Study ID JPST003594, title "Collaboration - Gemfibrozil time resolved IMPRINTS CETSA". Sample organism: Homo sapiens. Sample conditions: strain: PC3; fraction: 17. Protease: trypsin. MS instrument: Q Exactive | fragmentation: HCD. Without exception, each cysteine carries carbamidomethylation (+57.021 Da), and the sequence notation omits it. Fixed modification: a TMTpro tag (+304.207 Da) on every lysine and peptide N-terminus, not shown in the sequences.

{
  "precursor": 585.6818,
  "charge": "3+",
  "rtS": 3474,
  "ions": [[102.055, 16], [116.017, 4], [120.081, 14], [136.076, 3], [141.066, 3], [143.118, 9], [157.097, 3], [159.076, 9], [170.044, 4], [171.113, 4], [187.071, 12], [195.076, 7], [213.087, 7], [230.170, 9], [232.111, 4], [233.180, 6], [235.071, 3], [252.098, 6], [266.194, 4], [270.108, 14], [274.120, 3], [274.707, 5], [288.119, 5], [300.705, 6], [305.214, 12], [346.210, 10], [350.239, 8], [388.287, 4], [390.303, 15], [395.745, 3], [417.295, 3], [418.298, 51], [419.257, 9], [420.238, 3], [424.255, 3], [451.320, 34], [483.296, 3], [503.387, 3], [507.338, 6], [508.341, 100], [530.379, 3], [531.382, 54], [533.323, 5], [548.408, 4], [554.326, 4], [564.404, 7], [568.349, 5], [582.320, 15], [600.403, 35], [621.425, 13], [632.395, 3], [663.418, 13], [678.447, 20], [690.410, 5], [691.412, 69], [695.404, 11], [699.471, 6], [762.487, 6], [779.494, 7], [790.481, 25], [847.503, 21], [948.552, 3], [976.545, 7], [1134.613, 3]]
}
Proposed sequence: ILCVGETGIGK
P(correct): 50%
Alternative assignments: ILCVGETGLGK (prob. 50%)
Mass alone cannot separate the I and L versions.
Observed mass: 1754.024 Da
Matched peaks for the leading candidate: imm E at 102.06, int(TG-H2O) at 141.07, int(GI-CO) at 143.12, int(VG) at 157.10, int(TG) at 159.08, int(GI) at 171.11, int(GE) at 187.07, int(GET-H2O) at 270.11, int(LC) at 274.12, int(GET) at 288.12, tag ion at 305.21, a1+ at 390.30, b1+ at 418.30, y1+ at 451.32, a2+ at 503.39, y2+ at 508.34, b2+ at 531.38, y3+ at 621.43, a3+ at 663.42, y4+ at 678.45, b3+ at 691.41, a4+ at 762.49, y5+ at 779.49, b4+ at 790.48, b5+ at 847.50, a6+ at 948.55, b6+ at 976.55, b8+ at 1134.61